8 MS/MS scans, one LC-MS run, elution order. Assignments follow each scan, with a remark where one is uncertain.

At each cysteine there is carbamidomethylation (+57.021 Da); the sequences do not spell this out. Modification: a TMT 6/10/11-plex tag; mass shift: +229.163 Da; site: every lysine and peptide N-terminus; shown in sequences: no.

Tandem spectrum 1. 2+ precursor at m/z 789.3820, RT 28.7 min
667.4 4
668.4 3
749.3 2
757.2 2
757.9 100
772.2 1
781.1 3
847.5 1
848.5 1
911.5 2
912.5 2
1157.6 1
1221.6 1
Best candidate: QM(ox)YQDCMK [good, 90%]
Chemical formula: C60[13C]8H110N14[15N]2O20S3 | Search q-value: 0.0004 | Source protein: Probable E3 ubiquitin-protein ligase IRF2BPL (IRF2BPL, Q9H1B7)
Peak identities: 667.4: y_3; 911.5: b_5

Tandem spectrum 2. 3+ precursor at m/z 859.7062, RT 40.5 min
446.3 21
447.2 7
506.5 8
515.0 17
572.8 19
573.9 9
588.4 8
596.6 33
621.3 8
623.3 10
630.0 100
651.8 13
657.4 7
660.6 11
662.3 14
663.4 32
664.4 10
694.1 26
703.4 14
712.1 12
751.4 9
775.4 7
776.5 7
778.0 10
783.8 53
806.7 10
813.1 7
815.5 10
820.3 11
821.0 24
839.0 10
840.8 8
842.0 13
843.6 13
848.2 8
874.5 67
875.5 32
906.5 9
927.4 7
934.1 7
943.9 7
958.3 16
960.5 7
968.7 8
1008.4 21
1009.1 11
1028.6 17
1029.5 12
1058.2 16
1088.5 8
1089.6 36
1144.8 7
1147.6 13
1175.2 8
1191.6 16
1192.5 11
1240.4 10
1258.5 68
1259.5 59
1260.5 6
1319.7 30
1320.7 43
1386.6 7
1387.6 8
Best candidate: NSMTPNPGYQPSM(ox)NTSDM(ox)MGR [tentative, 45%] / NSMTPNPGYQPSM(ox)NTSDMM(ox)GR [tentative, 45%]
Source protein: AT-rich interactive domain-containing protein 1A (ARID1A, O14497)
Peak identities for the first candidate: 630.0: y_11^2+; 660.6: b_10^2+; 663.4: b_4; 664.4: b_4 isotope; 694.1: y_12^2+; 775.4: y_13^2+; 874.5: b_6; 875.5: b_6 isotope; 927.4: y_8; 958.3: y_17^2+; 1008.4: y_18^2+; 1028.6: b_8; 1029.5: b_8 isotope; 1191.6: b_9; 1192.5: b_9 isotope; 1258.5: y_11; 1259.5: y_11 isotope; 1319.7: b_10; 1386.6: y_12; 1387.6: y_12 isotope

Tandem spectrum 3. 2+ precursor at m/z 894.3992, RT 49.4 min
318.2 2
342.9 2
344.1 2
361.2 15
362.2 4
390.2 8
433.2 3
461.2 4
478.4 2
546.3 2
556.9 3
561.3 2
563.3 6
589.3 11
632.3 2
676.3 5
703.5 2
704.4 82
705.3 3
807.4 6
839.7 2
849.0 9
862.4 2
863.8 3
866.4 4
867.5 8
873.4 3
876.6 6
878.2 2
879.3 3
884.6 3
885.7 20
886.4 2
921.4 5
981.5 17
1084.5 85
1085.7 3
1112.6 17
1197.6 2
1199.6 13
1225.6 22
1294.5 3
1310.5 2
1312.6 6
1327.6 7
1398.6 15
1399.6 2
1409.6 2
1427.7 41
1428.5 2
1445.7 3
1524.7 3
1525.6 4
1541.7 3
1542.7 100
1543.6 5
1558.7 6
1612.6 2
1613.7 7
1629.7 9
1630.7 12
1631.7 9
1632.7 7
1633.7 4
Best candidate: CAQDYNMLSDDAR [firm, 99%]
Chemical formula: C69[13C]4H115N20[15N]O27S2 | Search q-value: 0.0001 | Source protein: Little elongation complex subunit 2 (ICE2, Q659A1)
Peak identities: 344.1: y_3-NH3; 361.2: y_3; 390.2: b_1; 433.2: a_2; 546.3: y_5-NH3; 561.3: a_3; 563.3: y_5; 589.3: b_3; 704.4: b_4; 705.3: b_4 isotope; 807.4: y_7; 867.5: b_5; 885.7: precursor-H2O^2+; 921.4: y_8; 981.5: b_6; 1084.5: y_9; 1085.7: y_9 isotope; 1112.6: b_7; 1197.6: a_8; 1199.6: y_10; 1225.6: b_8; 1310.5: y_11-NH3; 1312.6: b_9; 1327.6: y_11; 1398.6: y_12; 1399.6: y_12 isotope; 1409.6: b_10-H2O; 1427.7: b_10; 1428.5: b_10 isotope; 1524.7: b_11-H2O; 1525.6: b_11-NH3; 1542.7: b_11; 1543.6: b_11 isotope; 1613.7: b_12

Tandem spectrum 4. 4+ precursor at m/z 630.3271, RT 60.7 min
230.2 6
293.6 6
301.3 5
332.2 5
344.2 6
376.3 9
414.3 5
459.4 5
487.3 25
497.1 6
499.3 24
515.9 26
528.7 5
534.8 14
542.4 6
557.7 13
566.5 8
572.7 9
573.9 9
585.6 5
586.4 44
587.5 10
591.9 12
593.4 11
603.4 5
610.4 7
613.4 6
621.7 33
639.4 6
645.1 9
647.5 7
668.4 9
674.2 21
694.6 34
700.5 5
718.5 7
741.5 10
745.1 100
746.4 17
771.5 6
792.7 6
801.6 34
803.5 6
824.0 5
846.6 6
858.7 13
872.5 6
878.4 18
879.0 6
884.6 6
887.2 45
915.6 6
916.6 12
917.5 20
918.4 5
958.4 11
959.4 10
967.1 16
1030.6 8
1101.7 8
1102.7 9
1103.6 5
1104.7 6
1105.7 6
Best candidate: QEVCGNLTLQHHMLEPVQR [firm, 99%]
Chemical formula: C104[13C]4H177N32[15N]O32S2 | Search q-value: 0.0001 | Source protein: FYVE, RhoGEF and PH domain-containing protein 3 (FGD3, Q5JSP0)
Peak identities: 487.3: b_2; 499.3: y_4; 515.9: b_7^2+; 534.8: y_13^3+; 566.5: b_8^2+; 572.7: y_14^3+; 586.4: b_3; 587.5: b_3 isotope; 591.9: y_15^3+; 593.4: b_13^3+; 610.4: y_5-H2O; 645.1: y_16^3+; 674.2: b_15^3+; 694.6: y_11^2+; 741.5: y_6; 745.1: y_12^2+; 746.4: b_4; 801.6: y_13^2+; 803.5: b_5; 824.0: b_12^2+; 858.7: y_14^2+; 872.5: y_7; 887.2: y_15^2+; 917.5: b_6; 918.4: b_6 isotope; 967.1: y_16^2+; 1030.6: b_7

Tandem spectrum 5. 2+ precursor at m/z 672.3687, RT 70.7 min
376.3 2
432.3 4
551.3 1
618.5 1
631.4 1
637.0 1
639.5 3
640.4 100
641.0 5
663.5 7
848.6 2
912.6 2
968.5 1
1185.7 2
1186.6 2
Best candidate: SDFM(ox)LEK [good, 90%]
Chemical formula: C54[13C]8H100N10[15N]2O18S | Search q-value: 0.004 | Source protein: Holliday junction recognition protein (HJURP, Q8NCD3)
Peak identities: 376.3: y_1; 432.3: b_2; 551.3: a_3; 618.5: y_3; 663.5: precursor-H2O^2+; 912.6: y_5; 968.5: b_6

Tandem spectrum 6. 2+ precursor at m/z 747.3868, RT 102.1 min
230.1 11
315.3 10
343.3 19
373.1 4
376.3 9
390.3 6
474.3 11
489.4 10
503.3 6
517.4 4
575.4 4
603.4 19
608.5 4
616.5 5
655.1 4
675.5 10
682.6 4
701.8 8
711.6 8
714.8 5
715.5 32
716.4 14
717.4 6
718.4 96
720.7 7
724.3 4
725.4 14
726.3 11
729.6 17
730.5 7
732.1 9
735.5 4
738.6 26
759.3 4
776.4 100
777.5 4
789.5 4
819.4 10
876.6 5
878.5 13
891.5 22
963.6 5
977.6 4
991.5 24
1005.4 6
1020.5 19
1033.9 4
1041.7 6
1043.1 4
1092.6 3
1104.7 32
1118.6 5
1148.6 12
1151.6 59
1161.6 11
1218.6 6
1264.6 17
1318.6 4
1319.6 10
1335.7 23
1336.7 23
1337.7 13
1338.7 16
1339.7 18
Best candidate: IMEDCLLGGTR [firm, 99%]
Chemical formula: C59[13C]4H109N16[15N]O20S2 | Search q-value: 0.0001 | Source protein: Nuclear factor related to kappa-B-binding protein (NFRKB, Q6P4R8)
Peak identities: 315.3: a_1 or y_3-H2O; 343.3: b_1; 373.1: y_4-NH3; 390.3: y_4; 474.3: b_2; 503.3: y_5; 575.4: a_3; 603.4: b_3; 616.5: y_6; 718.4: b_4; 738.6: precursor-H2O^2+; 759.3: y_7-NH3; 776.4: y_7; 777.5: y_7 isotope; 878.5: b_5; 891.5: y_8; 963.6: a_6; 991.5: b_6; 1020.5: y_9; 1104.7: b_7; 1151.6: y_10; 1161.6: b_8; 1218.6: b_9; 1319.6: b_10

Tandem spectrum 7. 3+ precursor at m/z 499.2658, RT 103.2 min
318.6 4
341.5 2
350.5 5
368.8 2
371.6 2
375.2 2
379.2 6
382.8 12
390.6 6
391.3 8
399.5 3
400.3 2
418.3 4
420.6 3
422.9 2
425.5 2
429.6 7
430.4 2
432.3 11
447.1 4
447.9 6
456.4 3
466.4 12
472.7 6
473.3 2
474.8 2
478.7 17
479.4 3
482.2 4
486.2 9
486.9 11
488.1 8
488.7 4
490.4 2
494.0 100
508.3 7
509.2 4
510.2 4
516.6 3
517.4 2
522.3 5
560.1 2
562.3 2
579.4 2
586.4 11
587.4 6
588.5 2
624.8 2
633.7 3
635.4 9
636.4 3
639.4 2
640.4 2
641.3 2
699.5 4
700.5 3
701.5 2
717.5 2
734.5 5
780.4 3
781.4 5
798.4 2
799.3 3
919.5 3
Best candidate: VASVLGTMEM(ox)GR [good, 95%]
Chemical formula: C59[13C]4H111N16[15N]O20S2 | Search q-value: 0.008 | Source protein: Aflatoxin B1 aldehyde reductase member 2 (AKR7A2, O43488)
Peak identities: 379.2: y_3; 508.3: y_4; 586.4: b_4; 699.5: b_5

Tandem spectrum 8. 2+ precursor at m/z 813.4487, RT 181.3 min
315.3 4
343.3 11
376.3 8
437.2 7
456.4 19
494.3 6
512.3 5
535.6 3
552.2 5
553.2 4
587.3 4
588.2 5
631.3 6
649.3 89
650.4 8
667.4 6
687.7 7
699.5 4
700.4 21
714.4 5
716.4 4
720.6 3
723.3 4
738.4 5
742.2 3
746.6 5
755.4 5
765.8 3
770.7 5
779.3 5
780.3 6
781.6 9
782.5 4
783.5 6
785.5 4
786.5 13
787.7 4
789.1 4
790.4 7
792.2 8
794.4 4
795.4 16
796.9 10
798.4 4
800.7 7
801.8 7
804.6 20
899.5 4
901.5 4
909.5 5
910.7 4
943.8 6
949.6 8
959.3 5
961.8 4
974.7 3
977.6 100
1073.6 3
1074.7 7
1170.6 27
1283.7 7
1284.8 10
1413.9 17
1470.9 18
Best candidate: not identified

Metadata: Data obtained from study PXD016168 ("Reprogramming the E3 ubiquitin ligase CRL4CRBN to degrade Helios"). Material from Homo sapiens was analysed. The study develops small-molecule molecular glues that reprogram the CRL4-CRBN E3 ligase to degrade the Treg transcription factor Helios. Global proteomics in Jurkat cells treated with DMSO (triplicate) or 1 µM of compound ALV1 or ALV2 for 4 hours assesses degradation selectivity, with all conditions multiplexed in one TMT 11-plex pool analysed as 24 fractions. Sample conditions: run type: fraction series; strain: Jurkat; material: cells; health: T-cell acute lymphoblastic leukemia cell line; time: 4 hours; tmt channels: vehicle (DMSO) x3, ALV1 1 µM, ALV2 1 µM; fraction: 8. Cleavage enzyme: trypsin. Peptides were fragmented with CID and the spectra were recorded on Orbitrap Fusion Lumos. Fragment masses are of low resolution, good to about 0.5 m/z.